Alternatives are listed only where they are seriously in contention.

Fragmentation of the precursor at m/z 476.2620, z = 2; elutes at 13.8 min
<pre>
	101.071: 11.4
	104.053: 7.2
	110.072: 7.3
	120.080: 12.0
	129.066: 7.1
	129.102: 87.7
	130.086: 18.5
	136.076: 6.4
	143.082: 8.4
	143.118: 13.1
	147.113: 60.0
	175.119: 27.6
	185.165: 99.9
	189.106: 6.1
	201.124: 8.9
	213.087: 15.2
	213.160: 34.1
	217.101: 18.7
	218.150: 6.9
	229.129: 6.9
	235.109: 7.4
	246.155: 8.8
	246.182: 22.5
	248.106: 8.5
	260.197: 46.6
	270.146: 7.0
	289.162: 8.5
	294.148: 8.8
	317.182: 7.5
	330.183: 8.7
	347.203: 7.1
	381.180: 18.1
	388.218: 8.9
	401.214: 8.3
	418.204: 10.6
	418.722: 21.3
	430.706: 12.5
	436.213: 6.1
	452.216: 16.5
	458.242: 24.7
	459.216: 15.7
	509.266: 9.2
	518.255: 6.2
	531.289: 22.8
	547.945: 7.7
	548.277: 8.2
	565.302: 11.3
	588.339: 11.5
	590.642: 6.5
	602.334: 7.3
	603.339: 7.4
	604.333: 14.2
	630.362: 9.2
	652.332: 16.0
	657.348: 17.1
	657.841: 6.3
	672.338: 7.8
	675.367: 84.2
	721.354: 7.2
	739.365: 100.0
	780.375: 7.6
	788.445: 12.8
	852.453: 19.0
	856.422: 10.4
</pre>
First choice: VLSSLASM[Oxidation]K (0.99)
Mods: oxidation on M8; Elemental formula: C40H74N10O14S; Calculated mass: 950.5107 Da; Precursor mass error: -1.3 ppm; Matched intensity: 53%; Bond coverage: 8 of 8; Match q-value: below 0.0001; Protein: Large ribosomal subunit protein bL36 (rpmJ, B2ULH4); Location: 93-101; Protein's organism: Akkermansia muciniphila; Precursor neutral mass: 950.509 Da; Order not shown by the fragments: none
Interpreted peaks: y1 = 147.113, y2 = 294.148, y3 = 381.180, y4 = 452.216, y5 = 565.302, y6 = 652.332, y7 = 739.365, y8 = 852.453, b2 = 213.160, y1-H2O = 129.102, y1-NH3 = 130.086, y3-CH4SO = 317.182, y4-CH4SO = 388.218, y5-NH3 = 548.277, y7-CH4SO = 675.367, y7-H2O = 721.354, a2 = 185.165, M immonium = 104.053

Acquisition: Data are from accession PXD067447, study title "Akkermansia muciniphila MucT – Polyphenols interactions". This one is from Akkermansia muciniphila ATCC BAA-835. Recorded for this sample: strain: MucT (ATCC BAA-835); material: cells; medium: basal medium; treatment: vehicle control; time: 12 h. The protease used was trypsin. MS instrument: Orbitrap Exploris 480 | fragmentation: HCD.